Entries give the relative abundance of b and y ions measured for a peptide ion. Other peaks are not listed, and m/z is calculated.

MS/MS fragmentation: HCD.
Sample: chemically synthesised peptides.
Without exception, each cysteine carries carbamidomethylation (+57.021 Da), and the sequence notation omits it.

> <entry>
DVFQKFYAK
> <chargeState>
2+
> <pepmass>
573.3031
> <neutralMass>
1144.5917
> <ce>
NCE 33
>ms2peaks
147.11: 0.81 <y1>,
215.10: 0.64 <b2>,
218.15: 0.57 <y2>,
362.17: 0.17 <b3>,
381.21: 0.44 <y3>,
392.72: 0.03 <y6 2+>,
466.26: 0.96 <y7 2+>,
490.23: 0.08 <b4>,
515.79: 0.16 <y8 2+>,
528.28: 0.62 <y4>,
618.32: 0.04 <b5>,
656.38: 0.83 <y5>,
765.39: 0.29 <b6>,
784.44: 0.45 <y6>,
928.46: 0.13 <b7>,
931.50: 1.00 <y7>,
999.49: 0.06 <b8>
$$$$

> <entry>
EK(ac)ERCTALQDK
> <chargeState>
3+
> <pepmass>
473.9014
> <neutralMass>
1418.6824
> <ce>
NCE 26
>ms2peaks
147.11: 0.10 <y1>,
252.14: 0.07 <y4 2+>,
262.14: 0.22 <y2>,
287.66: 0.03 <y5 2+>,
300.16: 0.05 <b2>,
338.19: 0.02 <y6 2+>,
373.17: 0.15 <b5 2+>,
390.20: 0.24 <y3>,
423.69: 0.03 <b6 2+>,
429.20: 0.02 <b3>,
459.21: 0.02 <b7 2+>,
496.25: 0.54 <y8 2+>,
503.28: 0.76 <y4>,
560.77: 1.00 <y9 2+>,
574.32: 0.58 <y5>,
637.30: 0.02 <b10 2+>,
645.83: 0.15 <y10 2+>,
675.37: 0.17 <y6>,
835.40: 0.06 <y7>,
846.38: 0.01 <b6>,
917.41: 0.02 <b7>,
1030.50: 0.02 <b8>
$$$$

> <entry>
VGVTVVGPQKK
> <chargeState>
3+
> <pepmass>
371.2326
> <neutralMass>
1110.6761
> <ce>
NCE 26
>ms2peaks
147.11: 0.05 <y1>,
157.10: 0.25 <b2>,
250.66: 0.04 <y4 2+>,
256.17: 0.04 <b3>,
275.21: 0.09 <y2>,
279.17: 0.08 <y5 2+>,
328.71: 0.12 <y6 2+>,
357.21: 0.22 <b4>,
378.24: 0.12 <y7 2+>,
403.27: 0.03 <y3>,
428.77: 0.48 <y8 2+>,
456.28: 0.10 <b5>,
478.30: 0.13 <y9 2+>,
483.29: 0.01 <b10 2+>,
500.32: 0.26 <y4>,
506.81: 0.63 <y10 2+>,
557.34: 0.99 <y5>,
656.41: 1.00 <y6>,
755.48: 0.29 <y7>,
856.53: 0.32 <y8>
$$$$

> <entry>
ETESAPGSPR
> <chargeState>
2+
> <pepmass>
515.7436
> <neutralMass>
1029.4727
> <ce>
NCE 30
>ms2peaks
175.12: 0.02 <y1>,
231.10: 0.06 <b2>,
257.14: 0.13 <y5 2+>,
272.17: 0.04 <y2>,
292.66: 0.01 <y6 2+>,
359.20: 0.01 <y3>,
360.14: 0.02 <b3>,
416.23: 0.05 <y4>,
513.28: 1.00 <y5>,
584.32: 0.14 <y6>,
671.35: 0.22 <y7>,
800.39: 0.15 <y8>
$$$$

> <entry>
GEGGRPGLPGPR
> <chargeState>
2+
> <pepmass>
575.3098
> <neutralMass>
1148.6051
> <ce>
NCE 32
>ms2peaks
175.12: 0.12 <y1>,
187.07: 0.09 <b2>,
244.09: 0.05 <b3>,
272.17: 0.03 <y2>,
347.21: 0.08 <y7 2+>,
426.25: 0.24 <y4>,
457.22: 0.24 <b5>,
482.28: 1.00 <y10 2+>,
539.33: 0.04 <y5>,
611.29: 0.03 <b7>,
693.40: 0.82 <y7>,
724.37: 0.39 <b8>,
878.45: 0.16 <b10>,
975.50: 0.05 <b11>
$$$$

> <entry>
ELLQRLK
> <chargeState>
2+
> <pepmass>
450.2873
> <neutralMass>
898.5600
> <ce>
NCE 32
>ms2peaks
147.11: 0.11 <y1>,
243.13: 0.22 <b2>,
260.20: 0.05 <y2>,
272.68: 0.03 <y4 2+>,
329.22: 0.27 <y5 2+>,
385.77: 0.14 <y6 2+>,
416.30: 0.21 <y3>,
544.36: 0.75 <y4>,
657.44: 1.00 <y5>,
753.46: 0.06 <b6>,
770.52: 0.10 <y6>
$$$$

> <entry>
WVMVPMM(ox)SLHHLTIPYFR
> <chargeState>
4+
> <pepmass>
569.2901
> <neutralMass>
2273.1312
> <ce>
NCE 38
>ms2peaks
175.12: 0.20 <y1>,
286.15: 0.28 <b2>,
291.66: 0.17 <y4 2+>,
322.19: 0.11 <y2>,
417.20: 0.12 <b3>,
485.25: 0.23 <y3>,
516.26: 0.04 <b4>,
582.30: 1.00 <y4>,
586.97: 0.02 <y14 3+>,
592.32: 0.07 <y9 2+>,
692.38: 0.03 <y11 2+>,
695.39: 0.10 <y5>,
765.90: 0.03 <y12 2+>,
796.44: 0.29 <y6>,
831.42: 0.04 <y13 2+>,
879.94: 0.05 <y14 2+>,
909.52: 0.23 <y7>,
1046.58: 0.21 <y8>,
1183.64: 0.07 <y9>
$$$$

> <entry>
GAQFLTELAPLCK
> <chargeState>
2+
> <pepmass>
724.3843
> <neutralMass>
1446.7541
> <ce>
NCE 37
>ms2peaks
129.07: 0.17 <b2>,
147.11: 0.04 <y1>,
257.12: 0.35 <b3>,
307.14: 0.58 <y2>,
404.19: 0.07 <b4>,
420.23: 0.09 <y3>,
517.28: 1.00 <b5>,
588.32: 0.21 <y5>,
701.40: 0.07 <y6>,
830.44: 0.04 <y7>,
931.49: 0.11 <b9>,
1044.58: 0.04 <y9>,
1191.64: 0.02 <y10>
$$$$

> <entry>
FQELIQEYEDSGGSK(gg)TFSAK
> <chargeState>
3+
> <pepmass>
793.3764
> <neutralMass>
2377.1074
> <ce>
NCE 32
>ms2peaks
147.11: 0.18 <y1>,
218.15: 0.15 <y2>,
276.13: 1.00 <b2>,
305.18: 0.27 <y3>,
405.18: 0.61 <b3>,
441.74: 0.06 <y7 2+>,
452.25: 0.23 <y4>,
470.25: 0.05 <y8 2+>,
498.76: 0.09 <y9 2+>,
518.26: 0.37 <b4>,
542.28: 0.11 <y10 2+>,
553.30: 0.44 <y5>,
599.79: 0.09 <y11 2+>,
631.34: 0.11 <b5>,
745.84: 0.13 <y13 2+>,
795.44: 0.16 <y6>,
810.36: 0.11 <y14 2+>,
882.47: 0.13 <y7>,
888.45: 0.11 <b7>,
930.93: 0.13 <y16 2+>,
939.49: 0.33 <y8>,
996.51: 0.51 <y9>,
1052.00: 0.10 <y18 2+>,
1083.54: 0.52 <y10>,
1198.57: 0.48 <y11>,
1327.61: 0.36 <y12>,
1490.68: 0.41 <y13>,
1619.72: 0.19 <y14>
$$$$

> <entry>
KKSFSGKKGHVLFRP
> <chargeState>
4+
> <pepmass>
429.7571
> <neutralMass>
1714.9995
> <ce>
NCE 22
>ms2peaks
129.10: 0.28 <b2 2+>,
316.20: 0.11 <y5 2+>,
362.55: 0.11 <b10 3+>,
395.57: 0.39 <b11 3+>,
409.24: 0.06 <y11 3+>,
419.24: 0.44 <y3>,
433.26: 0.22 <b12 3+>,
477.29: 0.11 <y8 2+>,
487.28: 0.39 <y13 3+>,
529.98: 1.00 <y14 3+>,
532.32: 0.44 <y4>,
543.31: 0.28 <b10 2+>,
569.85: 0.06 <y10 2+>,
613.36: 0.06 <y11 2+>,
631.39: 0.06 <y5>,
730.41: 0.11 <y13 2+>
$$$$

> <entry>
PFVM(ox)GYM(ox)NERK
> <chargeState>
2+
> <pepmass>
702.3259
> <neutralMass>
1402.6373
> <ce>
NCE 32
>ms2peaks
147.11: 0.02 <y1>,
245.13: 1.00 <b2>,
303.21: 0.11 <y2>,
344.20: 0.32 <b3>,
428.70: 0.01 <y6 2+>,
432.26: 0.02 <y3>,
457.21: 0.02 <y7 2+>,
491.23: 0.14 <b4>,
530.73: 0.11 <y8 2+>,
546.30: 0.07 <y4>,
580.27: 0.17 <y9 2+>,
653.80: 0.10 <y10 2+>,
693.33: 0.11 <y5>,
711.32: 0.02 <b6>,
856.40: 0.06 <y6>,
913.42: 0.34 <y7>,
1060.46: 0.23 <y8>,
1159.52: 0.16 <y9>,
1306.59: 0.04 <y10>
$$$$